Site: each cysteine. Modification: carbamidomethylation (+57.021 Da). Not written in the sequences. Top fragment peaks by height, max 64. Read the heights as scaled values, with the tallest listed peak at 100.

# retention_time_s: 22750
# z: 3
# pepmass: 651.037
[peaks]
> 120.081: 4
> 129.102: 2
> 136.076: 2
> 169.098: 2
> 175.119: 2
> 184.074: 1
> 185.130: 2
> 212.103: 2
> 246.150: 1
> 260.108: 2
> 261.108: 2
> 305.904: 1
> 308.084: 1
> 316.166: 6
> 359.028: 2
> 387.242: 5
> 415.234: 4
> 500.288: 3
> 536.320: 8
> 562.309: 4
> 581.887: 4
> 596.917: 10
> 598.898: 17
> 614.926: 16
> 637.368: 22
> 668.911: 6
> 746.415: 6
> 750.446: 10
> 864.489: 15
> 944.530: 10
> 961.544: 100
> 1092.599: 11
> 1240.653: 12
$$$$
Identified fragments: {"175.119": "y1 +R", "536.320": "y4 +IFT", "637.368": "y5 +T", "750.446": "y6 +L", "864.489": "y7 +N", "961.544": "y8 +P", "1092.599": "y9 +M", "185.130": "b2 +IA", "944.530": "y8-NH3", "169.098": "int. PA", "212.103": "int. PN", "316.166": "int. PAF", "415.234": "int. PAFV", "120.081": "imm F"}
Assignment: IALPAFVFMPNLTIFTR
Certainty: 0.99
Other candidates: -
Molecular formula: C95H147N21O21S; Bonds covered: 8 of 16; Precursor neutral mass: 1950.089 Da

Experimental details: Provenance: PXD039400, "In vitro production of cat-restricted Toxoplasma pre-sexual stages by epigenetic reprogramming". Species listed for the study: Homo sapiens and Toxoplasma gondii RH. Recorded for this sample: strain: RH AP2XII-1 mAID / AP2XI-2 mAID; material: infected human foreskin fibroblast cells; genotype: AP2XII-1 and AP2XI-2 conditional double knockdown (auxin-inducible degron); treatment: indole-3-acetic acid (AP2 depletion); time: 48 h; medium: DMEM with 10% fetal bovine serum. Enzymatic digestion was performed using trypsin. What were the spectra measured on? Q Exactive HF.